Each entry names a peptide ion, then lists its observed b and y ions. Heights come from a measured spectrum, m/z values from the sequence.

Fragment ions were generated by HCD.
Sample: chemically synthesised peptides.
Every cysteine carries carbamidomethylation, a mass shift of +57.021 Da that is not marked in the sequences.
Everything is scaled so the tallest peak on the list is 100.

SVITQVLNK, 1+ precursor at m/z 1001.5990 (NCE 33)
147.11	11% = y1
187.11	67% = b2
261.16	62% = y2
300.19	100% = b3
374.24	75% = y3
401.24	79% = b4
473.31	69% = y4
529.30	75% = b5
601.37	22% = y5
628.37	83% = b6
702.41	48% = y6
741.45	9% = b7
815.50	16% = y7
855.49	2% = b8

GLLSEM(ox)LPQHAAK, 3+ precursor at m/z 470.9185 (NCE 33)
147.11	27% = y1
171.11	38% = b2
218.15	9% = y2
284.20	5% = b3
289.19	11% = y3
326.18	10% = y6^2+
426.25	16% = y4
456.24	11% = y8^2+
520.76	8% = y9^2+
554.30	6% = y5
564.28	31% = y10^2+
620.82	12% = y11^2+
651.36	100% = y6
764.44	18% = y7
911.48	8% = y8

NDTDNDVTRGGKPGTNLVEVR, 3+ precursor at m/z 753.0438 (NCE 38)
175.12	66% = y1
202.12	2% = y3^2+
230.08	55% = b2
274.19	100% = y2
331.12	9% = b3
403.23	15% = y3
446.15	14% = b4
492.78	14% = y9^2+
502.30	30% = y4
615.38	25% = y5
691.90	4% = y13^2+
729.43	23% = y6
742.42	11% = y14^2+
791.95	34% = y15^2+
830.47	20% = y7
849.47	15% = y16^2+
887.49	46% = y8
906.49	35% = y17^2+
964.00	21% = y18^2+
984.55	96% = y9
1014.53	20% = y19^2+
1031.44	4% = b9
1072.04	7% = y20^2+
1088.46	3% = b10
1145.48	7% = b11
1169.66	3% = y11
1226.69	13% = y12
1273.58	10% = b12

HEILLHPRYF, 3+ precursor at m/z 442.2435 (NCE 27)
166.09	6% = y1
243.13	2% = y3^2+
267.11	10% = b2
291.66	6% = y4^2+
329.15	1% = y2
360.18	9% = y5^2+
372.21	17% = b6^2+
380.19	10% = b3
416.73	2% = y6^2+
473.27	2% = y7^2+
485.25	2% = y3
493.28	29% = b4
498.79	1% = b8^2+
529.81	5% = y8^2+
582.30	100% = y4
594.33	9% = y9^2+
606.36	42% = b5
719.36	13% = y5
743.42	2% = b6
832.45	3% = y6
945.53	1% = y7

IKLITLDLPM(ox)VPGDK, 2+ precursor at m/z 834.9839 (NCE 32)
147.11	6% = y1
242.19	38% = b2
262.14	3% = y2
319.16	4% = y3
355.27	42% = b3
416.21	100% = y4
468.35	10% = b4
515.28	11% = y5
569.40	8% = b5
662.32	2% = y6
682.49	6% = b6
759.37	47% = y7
778.44	9% = y14^2+
797.51	11% = b7
872.45	22% = y8
910.60	8% = b8
987.48	20% = y9
1100.57	15% = y10
1154.69	2% = b10
1201.61	35% = y11
1253.75	5% = b11
1314.70	17% = y12
1427.78	14% = y13

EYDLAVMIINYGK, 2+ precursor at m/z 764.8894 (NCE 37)
147.11	15% = y1
204.13	48% = y2
293.11	9% = b2
367.20	80% = y3
408.14	46% = b3
481.24	100% = y4
521.22	5% = b4
592.26	3% = b5
594.32	64% = y5
691.33	3% = b6
707.41	31% = y6
838.45	49% = y7
937.52	35% = y8
1008.55	32% = y9
1121.64	4% = y10
1236.67	9% = y11

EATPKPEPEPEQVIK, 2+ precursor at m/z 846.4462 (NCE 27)
147.11	7% = y1
201.09	12% = b2
260.20	20% = y2
302.13	6% = b3
487.32	6% = y4
583.31	16% = y10^2+
647.36	6% = y11^2+
667.32	10% = b12^2+
695.88	84% = y12^2+
713.42	22% = y6
716.85	8% = b13^2+
746.41	18% = y13^2+
781.92	10% = y14^2+
939.51	34% = y8
979.47	20% = b9
1165.61	100% = y10
1205.57	6% = b11
1293.70	9% = y11
1390.76	14% = y12
1432.70	15% = b13
1545.78	10% = b14

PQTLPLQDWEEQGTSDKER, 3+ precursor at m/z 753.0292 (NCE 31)
175.12	10% = y1
226.12	47% = b2
304.16	5% = y2
327.17	34% = b3
368.19	2% = y6^2+
396.70	5% = y7^2+
432.26	18% = y3
440.25	20% = b4
460.73	3% = y8^2+
525.25	4% = y9^2+
537.30	3% = b5
547.28	4% = y4
589.77	2% = y10^2+
634.32	9% = y5
650.39	5% = b6
682.81	7% = y11^2+
735.36	9% = y6
740.32	4% = y12^2+
778.45	4% = b7
792.38	39% = y7
804.35	9% = y13^2+
860.89	6% = y14^2+
893.47	13% = b8
909.42	100% = y15^2+
920.44	20% = y8
965.96	13% = y16^2+
1016.48	19% = y17^2+
1049.49	25% = y9
1079.55	2% = b9
1080.51	4% = y18^2+
1178.53	17% = y10
1208.59	1% = b10
1337.64	1% = b11
1364.61	9% = y11
1479.63	10% = y12
1607.69	3% = y13
1720.78	1% = y14

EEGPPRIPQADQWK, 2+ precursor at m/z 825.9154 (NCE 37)
147.11	35% = y1
259.09	4% = b2
333.19	35% = y2
461.25	7% = y3
576.28	6% = y4
647.31	5% = y5
666.32	18% = b6
696.87	12% = y12^2+
761.39	18% = y13^2+
775.37	5% = y6
779.40	18% = b7
872.43	17% = y7
876.46	6% = b8
1004.52	16% = b9
1075.55	8% = b10
1190.58	100% = b11
1318.64	30% = b12
1392.74	4% = y12

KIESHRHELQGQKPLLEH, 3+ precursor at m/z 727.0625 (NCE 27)
156.08	100% = y1
242.19	4% = b2
285.12	18% = y2
371.23	6% = b3
398.20	7% = y3
444.74	3% = b7^2+
509.26	9% = b8^2+
511.29	3% = y4
565.81	13% = b9^2+
581.83	6% = y10^2+
595.32	3% = b5
608.34	21% = y5
629.84	18% = b10^2+
658.35	7% = b11^2+
714.88	5% = y12^2+
722.38	13% = b12^2+
736.44	6% = y6
751.42	3% = b6
786.42	27% = b13^2+
792.93	7% = y13^2+
861.46	5% = y14^2+
891.49	10% = b15^2+
904.98	18% = y15^2+
921.52	8% = y8
948.03	34% = b16^2+
969.50	41% = y16^2+
1012.56	100% = b17^2+
1017.52	6% = b8
1026.04	19% = y17^2+
1049.57	3% = y9
1130.61	3% = b9
1162.66	2% = y10

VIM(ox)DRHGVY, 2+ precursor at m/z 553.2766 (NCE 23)
182.08	15% = y1
213.16	10% = b2
413.21	21% = b7^2+
447.20	29% = y7^2+
462.74	100% = b8^2+
503.74	17% = y8^2+
631.32	10% = b5
631.33	10% = y5
746.36	9% = y6
768.38	11% = b6
825.40	7% = b7
893.39	27% = y7

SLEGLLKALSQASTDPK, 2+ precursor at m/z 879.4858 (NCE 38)
147.11	22% = y1
201.12	21% = b2
244.17	100% = y2
330.17	6% = b3
359.19	4% = y3
387.19	20% = b4
500.27	10% = b5
547.27	5% = y5
812.49	10% = b8
833.40	9% = y8
925.57	4% = b9
946.48	7% = y9
1017.52	13% = y10
1145.62	11% = y11
1258.70	7% = y12
1514.81	7% = b15

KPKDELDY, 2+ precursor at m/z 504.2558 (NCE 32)
182.08	100% = y1
226.15	18% = b2
297.11	58% = y2
299.66	2% = b5^2+
354.25	5% = b3
356.21	5% = b6^2+
410.19	2% = y3
413.72	44% = b7^2+
440.21	3% = y7^2+
469.28	6% = b4
598.32	17% = b5
711.40	52% = b6
782.36	8% = y6
826.43	79% = b7
879.41	50% = y7

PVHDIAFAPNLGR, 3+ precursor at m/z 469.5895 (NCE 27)
175.12	2% = y1
197.13	2% = b2
225.11	1% = b4^2+
232.14	4% = y2
278.66	70% = y5^2+
281.65	6% = b5^2+
314.18	6% = y6^2+
317.17	9% = b6^2+
334.19	2% = b3
345.22	8% = y3
390.71	8% = b7^2+
426.22	2% = b8^2+
449.21	12% = b4
459.27	18% = y4
556.32	100% = y5
562.30	9% = b5
627.36	14% = y6
633.34	37% = b6
774.43	7% = y7
780.40	25% = b7
845.46	2% = y8
851.44	14% = b8